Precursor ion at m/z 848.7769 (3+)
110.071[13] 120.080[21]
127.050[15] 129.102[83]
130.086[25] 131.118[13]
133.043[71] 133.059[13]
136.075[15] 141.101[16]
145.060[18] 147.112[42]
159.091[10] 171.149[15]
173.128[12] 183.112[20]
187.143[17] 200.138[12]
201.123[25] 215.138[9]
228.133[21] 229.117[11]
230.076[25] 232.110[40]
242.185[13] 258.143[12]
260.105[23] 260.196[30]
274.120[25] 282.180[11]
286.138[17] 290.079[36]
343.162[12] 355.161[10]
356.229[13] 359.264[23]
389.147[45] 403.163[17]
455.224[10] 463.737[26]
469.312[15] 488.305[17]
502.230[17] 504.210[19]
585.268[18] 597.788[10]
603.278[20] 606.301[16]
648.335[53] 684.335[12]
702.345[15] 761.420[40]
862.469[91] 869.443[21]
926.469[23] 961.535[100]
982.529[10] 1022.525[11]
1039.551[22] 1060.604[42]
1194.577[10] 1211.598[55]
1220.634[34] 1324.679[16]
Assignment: KLNLGNNDLGD(cam)LC(cam)VVTLC(cam)EVLK
Confidence: 0.35
Other possibilities: KLNLGNND(cam)LGDLC(cam)VVTLC(cam)EVLK 0.35; none of these 0.30
Too few site-determining ions to place the modification firmly.
Precursor neutral mass: 2543.309 Da
Fragment ions under the best match:
110.071[13] [unassigned] 120.080[21] [unassigned]
127.050[15] [unassigned] 129.102[83] [y1-H2O]
130.086[25] [y1-NH3] 131.118[13] [unassigned]
133.043[71] [imm C(cam)] 133.059[13] [unassigned]
136.075[15] [unassigned] 141.101[16] [unassigned]
145.060[18] [unassigned] 147.112[42] [y1]
159.091[10] [unassigned] 171.149[15] [unassigned]
173.128[12] [internal VT-CO] 183.112[20] [internal VT-H2O]
187.143[17] [internal TL-CO] 200.138[12] [internal LN-CO]
201.123[25] [internal VT] 215.138[9] [internal TL]
228.133[21] [internal LN] 229.117[11] [internal DL]
230.076[25] [internal ND] 232.110[40] [internal C(cam)V-CO]
242.185[13] [b2] 258.143[12] [internal D(cam)L-CO]
260.105[23] [internal C(cam)V] 260.196[30] [y2]
274.120[25] [internal LC(cam)] 282.180[11] [unassigned]
286.138[17] [internal D(cam)L] 290.079[36] [internal C(cam)E]
343.162[12] [internal NDL] 355.161[10] [unassigned]
356.229[13] [b3] 359.264[23] [y3]
389.147[45] [internal C(cam)EV] 403.163[17] [internal LC(cam)E]
455.224[10] [unassigned] 463.737[26] [unassigned]
469.312[15] [b4] 488.305[17] [y4]
502.230[17] [internal LC(cam)EV] 504.210[19] [internal TLC(cam)E]
585.268[18] [unassigned] 597.788[10] [b11-NH3^2+]
603.278[20] [unassigned] 606.301[16] [b11^2+]
648.335[53] [y5] 684.335[12] [unassigned]
702.345[15] [unassigned] 761.420[40] [y6]
862.469[91] [y7] 869.443[21] [b8]
926.469[23] [unassigned] 961.535[100] [y8]
982.529[10] [b9] 1022.525[11] [b10-NH3]
1039.551[22] [b10] 1060.604[42] [y9]
1194.577[10] [b11-NH3] 1211.598[55] [b11]
1220.634[34] [y10] 1324.679[16] [b12]

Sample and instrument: The sample material stems from Mus musculus. The sample was digested using trypsin. MS/MS on Q Exactive HF, fragmentation by HCD.